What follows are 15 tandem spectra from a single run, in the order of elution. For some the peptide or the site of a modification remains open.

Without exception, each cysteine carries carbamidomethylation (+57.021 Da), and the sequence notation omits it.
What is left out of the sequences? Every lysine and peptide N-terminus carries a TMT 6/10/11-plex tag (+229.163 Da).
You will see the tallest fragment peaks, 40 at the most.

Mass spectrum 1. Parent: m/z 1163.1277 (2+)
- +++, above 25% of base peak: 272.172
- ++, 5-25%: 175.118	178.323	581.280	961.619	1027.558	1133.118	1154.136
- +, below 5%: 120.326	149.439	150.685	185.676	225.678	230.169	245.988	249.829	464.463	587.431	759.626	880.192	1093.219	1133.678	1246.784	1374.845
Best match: KSSTVATLQGTPDHGDPR
Confidence in the match: 0.90
Mods: only the fixed ones
Elemental formula: C93[13C]8H167N27[15N]2O33
Error: -3.5 ppm
Peak labels:
175.118 → y1
272.172 → y2
581.280 → y5
587.431 → b1
961.619 → b5
1133.678 → b7
1246.784 → b8
1374.845 → b9
1027.558 → b16²⁺
1154.136 → parent-H2O²⁺
230.169 → intact tag

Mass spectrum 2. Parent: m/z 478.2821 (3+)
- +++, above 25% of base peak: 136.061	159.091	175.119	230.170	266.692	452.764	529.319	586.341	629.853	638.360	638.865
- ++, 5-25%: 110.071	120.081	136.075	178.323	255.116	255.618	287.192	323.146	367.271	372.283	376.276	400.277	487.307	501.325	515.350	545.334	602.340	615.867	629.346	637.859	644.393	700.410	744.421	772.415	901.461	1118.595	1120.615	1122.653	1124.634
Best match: GLEGWEKR
Confidence in the match: 0.99
Mods: only the fixed ones
Elemental formula: C59[13C]8H107N15[15N]2O17
Error: +0.3 ppm
Peak labels:
175.119 → y1
266.692 → y2²⁺
452.764 → y5²⁺
287.192 → b1
400.277 → b2
529.319 → b3
586.341 → b4
772.415 → b5
901.461 → b6
515.350 → y2-NH3
644.393 → y3-NH3
372.283 → a2
501.325 → a3
744.421 → a5
159.091 → imm W
230.170 → intact tag

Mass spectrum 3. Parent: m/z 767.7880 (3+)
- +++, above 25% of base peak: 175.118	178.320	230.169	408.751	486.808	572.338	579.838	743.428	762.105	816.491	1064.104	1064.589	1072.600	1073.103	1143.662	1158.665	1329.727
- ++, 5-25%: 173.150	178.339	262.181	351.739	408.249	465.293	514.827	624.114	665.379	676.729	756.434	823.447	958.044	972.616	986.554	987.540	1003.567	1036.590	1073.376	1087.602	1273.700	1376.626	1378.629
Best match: KNDLVDADNKNLVR
Confidence in the match: 0.99
Mods: only the fixed ones
Elemental formula: C91[13C]12H176N25[15N]3O30
Error: +0.0 ppm
Peak labels:
175.118 → y1
972.616 → y6
486.808 → y6²⁺
1158.665 → y8
579.838 → y8²⁺
1273.700 → y9
743.428 → y11²⁺
816.491 → b3
408.751 → b3²⁺
465.293 → b4²⁺
514.827 → b5²⁺
1143.662 → b6
572.338 → b6²⁺
1329.727 → b8
665.379 → b8²⁺
958.044 → b11²⁺
1064.104 → b13²⁺
762.105 → parent-NH3³⁺
230.169 → intact tag

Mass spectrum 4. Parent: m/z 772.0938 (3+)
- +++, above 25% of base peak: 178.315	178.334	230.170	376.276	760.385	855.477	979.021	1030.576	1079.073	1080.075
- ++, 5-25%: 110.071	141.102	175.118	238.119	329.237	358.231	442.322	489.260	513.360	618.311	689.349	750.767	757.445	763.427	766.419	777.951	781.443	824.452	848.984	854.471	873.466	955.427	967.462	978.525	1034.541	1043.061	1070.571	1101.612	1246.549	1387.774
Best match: QMEAALSSKENYQK
Confidence in the match: 0.99
Mods: only the fixed ones
Elemental formula: C92[13C]12H171N22[15N]3O31S
Error: -0.5 ppm
Peak labels:
376.276 → y1
781.443 → y4
777.951 → y9²⁺
848.984 → y11²⁺
979.021 → y13²⁺
358.231 → b1
489.260 → b2
618.311 → b3
689.349 → b4
760.385 → b5
873.466 → b6
824.452 → b11²⁺
763.427 → y4-H2O
1387.774 → b9-NH3
766.419 → parent-NH3³⁺
230.170 → intact tag

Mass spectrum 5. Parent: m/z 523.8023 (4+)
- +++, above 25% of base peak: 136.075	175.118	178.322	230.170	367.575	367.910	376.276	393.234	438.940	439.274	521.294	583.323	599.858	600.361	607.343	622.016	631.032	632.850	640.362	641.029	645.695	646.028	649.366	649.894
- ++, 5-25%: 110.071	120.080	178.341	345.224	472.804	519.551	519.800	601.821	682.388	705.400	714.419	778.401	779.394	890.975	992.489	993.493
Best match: YQQEVDRIKEAVR
Confidence in the match: 0.99
Mods: only the fixed ones
Elemental formula: C86[13C]8H156N24[15N]2O27
Error: -2.0 ppm
Peak labels:
175.118 → y1
345.224 → y3
472.804 → y6²⁺
367.575 → y7³⁺
438.940 → y9³⁺
393.234 → b1
521.294 → b2
778.401 → b4
992.489 → b6
583.323 → b10³⁺
599.858 → y8-NH3²⁺
519.551 → parent-NH3⁴⁺
136.075 → imm Y
230.170 → intact tag
439.274 → y9³⁺ M+1
519.800 → parent-NH3⁴⁺ M+1
600.361 → y8-NH3²⁺ M+1
993.493 → b6 M+1

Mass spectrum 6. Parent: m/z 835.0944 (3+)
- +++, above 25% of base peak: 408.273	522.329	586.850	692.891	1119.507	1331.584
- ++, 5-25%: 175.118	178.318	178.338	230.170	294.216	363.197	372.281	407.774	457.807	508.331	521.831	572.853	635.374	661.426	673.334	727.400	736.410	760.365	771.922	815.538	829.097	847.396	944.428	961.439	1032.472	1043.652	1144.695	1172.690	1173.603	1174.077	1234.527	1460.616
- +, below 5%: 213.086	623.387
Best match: KLDVEEPDSANSSFYSTR
Confidence in the match: 0.99
Mods: only the fixed ones
Elemental formula: C103[13C]8H173N25[15N]2O38
Error: -1.2 ppm
Peak labels:
175.118 → y1
363.197 → y3
673.334 → y5
760.365 → y6
847.396 → y7
961.439 → y8
1032.472 → y9
1119.507 → y10
1234.527 → y11
1331.584 → y12
1460.616 → y13
294.216 → b1²⁺
815.538 → b3
408.273 → b3²⁺
457.807 → b4²⁺
1043.652 → b5
522.329 → b5²⁺
1172.690 → b6
586.850 → b6²⁺
635.374 → b7²⁺
692.891 → b8²⁺
736.410 → b9²⁺
771.922 → b10²⁺
727.400 → b9-H2O²⁺
1144.695 → a6
829.097 → parent-H2O³⁺
213.086 → int. PD
230.170 → intact tag

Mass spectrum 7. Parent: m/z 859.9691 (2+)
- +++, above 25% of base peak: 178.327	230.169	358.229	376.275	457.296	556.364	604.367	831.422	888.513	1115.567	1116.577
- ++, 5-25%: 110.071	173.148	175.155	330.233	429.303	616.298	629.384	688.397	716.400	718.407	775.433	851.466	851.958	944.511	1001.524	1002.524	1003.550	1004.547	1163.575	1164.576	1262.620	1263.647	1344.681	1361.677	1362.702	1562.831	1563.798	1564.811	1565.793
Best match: QVVCDLGNPMK
Confidence in the match: 0.99
Mods: only the fixed ones
Elemental formula: C68[13C]8H129N17[15N]2O21S2
Error: -1.4 ppm
Peak labels:
376.275 → y1
604.367 → y3
718.407 → y4
775.433 → y5
888.513 → y6
1003.550 → y7
1163.575 → y8
358.229 → b1
457.296 → b2
556.364 → b3
716.400 → b4
831.422 → b5
944.511 → b6
1001.524 → b7
1115.567 → b8
1344.681 → y10-NH3
330.233 → a1
429.303 → a2
688.397 → a4
851.466 → parent-NH3²⁺
230.169 → intact tag
1002.524 → b7 M+1
1116.577 → b8 M+1

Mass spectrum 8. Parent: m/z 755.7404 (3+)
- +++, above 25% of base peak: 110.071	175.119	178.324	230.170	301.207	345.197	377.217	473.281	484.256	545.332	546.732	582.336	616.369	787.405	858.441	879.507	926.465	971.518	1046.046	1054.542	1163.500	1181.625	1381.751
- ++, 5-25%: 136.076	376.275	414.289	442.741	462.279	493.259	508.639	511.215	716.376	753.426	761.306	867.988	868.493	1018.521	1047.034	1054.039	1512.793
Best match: AIMAHMTVEEIYKDR
Confidence in the match: 0.99
Mods: only the fixed ones
Elemental formula: C94[13C]8H167N23[15N]2O28S2
Error: -3.1 ppm
Peak labels:
175.119 → y1
462.279 → y5²⁺
1181.625 → y7
1381.751 → y9
1512.793 → y10
926.465 → y13²⁺
301.207 → b1
414.289 → b2
545.332 → b3
616.369 → b4
753.426 → b5
377.217 → b5²⁺
442.741 → b6²⁺
493.259 → b7²⁺
1046.046 → b14²⁺
484.256 → b7-H2O²⁺
110.071 → imm H
136.076 → imm Y
230.170 → intact tag

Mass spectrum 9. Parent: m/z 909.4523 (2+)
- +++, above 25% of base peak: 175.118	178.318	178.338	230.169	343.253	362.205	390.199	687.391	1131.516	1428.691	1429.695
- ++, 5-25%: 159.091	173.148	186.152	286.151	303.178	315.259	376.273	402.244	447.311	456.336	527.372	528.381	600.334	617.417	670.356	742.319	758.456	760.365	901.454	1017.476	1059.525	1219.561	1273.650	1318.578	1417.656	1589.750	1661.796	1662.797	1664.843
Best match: CPLCQQDWVVQR
Confidence in the match: 0.99
Mods: only the fixed ones
Elemental formula: C75[13C]4H125N22[15N]O22S2
Error: -0.8 ppm
Peak labels:
175.118 → y1
303.178 → y2
402.244 → y3
687.391 → y5
1428.691 → y11
390.199 → b1
600.334 → b3
760.365 → b4
1131.516 → b7
286.151 → y2-NH3
362.205 → a1
742.319 → int. PLCQQD
159.091 → imm W
230.169 → intact tag

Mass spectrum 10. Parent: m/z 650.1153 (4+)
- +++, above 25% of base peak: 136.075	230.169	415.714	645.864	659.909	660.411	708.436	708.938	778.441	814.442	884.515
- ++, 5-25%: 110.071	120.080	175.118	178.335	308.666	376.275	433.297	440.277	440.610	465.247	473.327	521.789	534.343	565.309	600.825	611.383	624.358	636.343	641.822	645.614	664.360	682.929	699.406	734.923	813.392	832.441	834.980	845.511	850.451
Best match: DRDVDVLSAALKEQLSHSR
Confidence in the match: 0.99
Mods: only the fixed ones
Elemental formula: C105[13C]8H191N31[15N]2O36
Error: -0.7 ppm
Peak labels:
175.118 → y1
699.406 → y10²⁺
734.923 → y11²⁺
778.441 → y12²⁺
834.980 → y13²⁺
884.515 → y14²⁺
308.666 → b3²⁺
415.714 → b5²⁺
465.247 → b6²⁺
521.789 → b7²⁺
565.309 → b8²⁺
600.825 → b9²⁺
636.343 → b10²⁺
624.358 → b13³⁺
813.392 → b5-NH3
645.614 → parent-H2O⁴⁺
645.864 → parent-NH3⁴⁺
110.071 → imm H
230.169 → intact tag

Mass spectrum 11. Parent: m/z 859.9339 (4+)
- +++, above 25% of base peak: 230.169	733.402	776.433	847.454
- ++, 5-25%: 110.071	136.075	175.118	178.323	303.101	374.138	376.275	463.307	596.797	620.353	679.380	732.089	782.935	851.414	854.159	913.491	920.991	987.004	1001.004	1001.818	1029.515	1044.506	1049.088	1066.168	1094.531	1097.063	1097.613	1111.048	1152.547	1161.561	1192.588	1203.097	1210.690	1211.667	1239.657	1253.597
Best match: YMIMKNPEVEFCGYTTTHPSESK
Confidence in the match: 0.99
Mods: only the fixed ones
Elemental formula: C144[13C]12H241N32[15N]3O45S3
Error: -1.6 ppm
Peak labels:
376.275 → y1
463.307 → y2
679.380 → y4
776.433 → y5
913.491 → y6
620.353 → b6²⁺
733.402 → b8²⁺
782.935 → b9²⁺
847.454 → b10²⁺
920.991 → b11²⁺
1001.004 → b12²⁺
1029.515 → b13²⁺
1111.048 → b14²⁺
1161.561 → b15²⁺
1203.097 → b16-H2O²⁺
110.071 → imm H
136.075 → imm Y
230.169 → intact tag

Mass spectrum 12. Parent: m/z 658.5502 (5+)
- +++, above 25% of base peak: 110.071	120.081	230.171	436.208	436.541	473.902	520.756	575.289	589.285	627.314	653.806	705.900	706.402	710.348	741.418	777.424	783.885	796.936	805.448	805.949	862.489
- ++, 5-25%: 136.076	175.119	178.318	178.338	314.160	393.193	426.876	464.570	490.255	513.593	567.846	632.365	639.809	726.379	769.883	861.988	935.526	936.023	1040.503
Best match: MEHVQADHELFLQAFEKPTQIYR
Confidence in the match: 0.99
Mods: only the fixed ones
Elemental formula: C144[13C]8H232N36[15N]2O41S
Error: -0.6 ppm
Peak labels:
175.119 → y1
777.424 → y6
567.846 → y7²⁺
632.365 → y8²⁺
705.900 → y9²⁺
741.418 → y10²⁺
805.448 → y11²⁺
861.988 → y12²⁺
935.526 → y13²⁺
490.255 → b2
627.314 → b3
314.160 → b3²⁺
726.379 → b4
1040.503 → b7
520.756 → b7²⁺
589.285 → b8²⁺
393.193 → b8³⁺
653.806 → b9²⁺
436.208 → b9³⁺
710.348 → b10²⁺
473.902 → b10³⁺
783.885 → b11²⁺
796.936 → y11-NH3²⁺
110.071 → imm H
120.081 → imm F
136.076 → imm Y
230.171 → intact tag
436.541 → b9³⁺ M+1
706.402 → y9²⁺ M+1
805.949 → y11²⁺ M+1
862.489 → y12²⁺ M+1
936.023 → y13²⁺ M+1

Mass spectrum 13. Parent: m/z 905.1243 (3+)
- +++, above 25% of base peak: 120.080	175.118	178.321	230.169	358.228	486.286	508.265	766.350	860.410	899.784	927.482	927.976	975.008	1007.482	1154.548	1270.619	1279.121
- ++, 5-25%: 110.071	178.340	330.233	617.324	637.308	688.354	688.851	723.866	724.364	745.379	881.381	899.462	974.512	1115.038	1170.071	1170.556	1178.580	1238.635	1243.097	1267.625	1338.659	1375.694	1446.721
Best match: QQMQDFFLAHKDEEWFR
Confidence in the match: 0.99
Mods: only the fixed ones
Elemental formula: C119[13C]8H183N29[15N]2O33S
Error: -0.5 ppm
Peak labels:
175.118 → y1
508.265 → y3
637.308 → y4
766.350 → y5
881.381 → y6
1238.635 → y7
1375.694 → y8
688.354 → y8²⁺
1446.721 → y9
723.866 → y9²⁺
927.482 → y12²⁺
1178.580 → y16²⁺
358.228 → b1
486.286 → b2
617.324 → b3
745.379 → b4
860.410 → b5
1007.482 → b6
1154.548 → b7
1267.625 → b8
1338.659 → b9
974.512 → b12²⁺
1170.071 → y16-NH3²⁺
330.233 → a1
110.071 → imm H
120.080 → imm F
230.169 → intact tag
688.851 → y8²⁺ M+1
724.364 → y9²⁺ M+1
927.976 → y12²⁺ M+1

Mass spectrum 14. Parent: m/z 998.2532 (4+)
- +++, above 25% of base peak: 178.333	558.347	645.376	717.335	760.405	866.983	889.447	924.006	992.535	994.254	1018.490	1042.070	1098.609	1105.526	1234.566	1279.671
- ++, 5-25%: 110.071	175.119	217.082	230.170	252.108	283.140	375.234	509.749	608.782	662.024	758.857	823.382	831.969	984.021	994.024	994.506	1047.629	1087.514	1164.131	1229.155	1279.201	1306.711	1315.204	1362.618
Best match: TNISDEESEQATEMLVHNAQNLMQSVKETVR
Confidence in the match: 0.99
Mods: only the fixed ones
Elemental formula: C160[13C]8H279N45[15N]2O60S2
Error: -1.0 ppm
Peak labels:
175.119 → y1
375.234 → y3
1047.629 → y7
866.983 → y13²⁺
924.006 → y14²⁺
992.535 → y15²⁺
662.024 → y15³⁺
1042.070 → y16²⁺
1098.609 → y17²⁺
1164.131 → y18²⁺
558.347 → b3
645.376 → b4
760.405 → b5
889.447 → b6
1018.490 → b7
1105.526 → b8
1234.566 → b9
1362.618 → b10
984.021 → y15-NH3²⁺
1087.514 → b8-H2O
217.082 → int. ES
252.108 → int. HN
110.071 → imm H
230.170 → intact tag

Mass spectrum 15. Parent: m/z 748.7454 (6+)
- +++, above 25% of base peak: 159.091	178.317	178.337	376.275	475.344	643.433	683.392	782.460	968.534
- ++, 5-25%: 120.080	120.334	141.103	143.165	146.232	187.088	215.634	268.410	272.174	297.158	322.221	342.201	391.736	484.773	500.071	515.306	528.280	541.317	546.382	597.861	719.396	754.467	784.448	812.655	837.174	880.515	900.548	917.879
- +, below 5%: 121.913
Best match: GEVPAVWLLDAGIITQETLEALAQGTQSPAQVAEQPAVK
Confidence in the match: 0.60
Could also be: something else, 0.40
Peak labels:
376.275 → y1
475.344 → y2
546.382 → y3
643.433 → y4
322.221 → y4²⁺
515.306 → b3
683.392 → b5
782.460 → b6
968.534 → b7
754.467 → y5-NH3
297.158 → int. PAQ
342.201 → int. LLD
528.280 → int. WLLD
159.091 → imm W

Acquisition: The sample material stems from Homo sapiens. Digested with trypsin. Fragment spectra were generated by HCD and measured on Orbitrap Fusion Lumos.